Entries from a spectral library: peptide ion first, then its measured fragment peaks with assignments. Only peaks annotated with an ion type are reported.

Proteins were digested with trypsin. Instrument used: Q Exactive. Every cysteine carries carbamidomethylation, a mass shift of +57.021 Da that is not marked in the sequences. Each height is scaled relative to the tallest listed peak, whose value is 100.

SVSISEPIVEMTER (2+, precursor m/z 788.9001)
102.055 2 imm(E)
159.113 46 a2
173.129 24 internal SI-CO
175.119 17 y1
183.149 6 internal PI-CO
187.108 29 b2
189.088 2 internal SE-CO
201.124 13 internal SI
211.144 3 internal PI
217.082 3 internal SE
256.129 33 b3-H2O
270.145 3 internal SIS-H2O
274.140 15 b3
288.155 7 internal SIS
310.212 3 internal PIV
314.136 2 internal SEP
369.213 4 b4-H2O
388.182 2 y3-NH3
439.256 4 internal EPIV
474.258 2 b5
536.250 9 y4
665.296 3 y5
764.359 10 y6
877.443 4 y7
974.499 100 y8
1086.521 2 y9-NH3
1103.531 13 y9
1190.571 67 y10
Estimated probability: 99%

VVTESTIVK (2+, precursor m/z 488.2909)
129.103 13 y1-H2O
130.086 12 y1-NH3
147.113 17 y1
171.150 100 a2
199.144 22 b2
246.182 14 y2
300.120 10 internal TES-H2O
318.130 8 internal TES
359.265 6 y3
419.178 10 internal TEST
547.348 14 y5
676.384 6 y6
777.436 65 y7
Estimated probability: 99%

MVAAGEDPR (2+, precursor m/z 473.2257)
70.066 51 imm(P)
72.082 11 imm(V)
104.054 15 imm(M)
175.119 18 y1
203.121 50 a2
231.117 16 b2
255.146 11 y2-NH3
272.172 100 y2
302.153 6 b3
573.264 5 y5
644.302 6 y6
715.337 25 y7
Estimated probability: 99%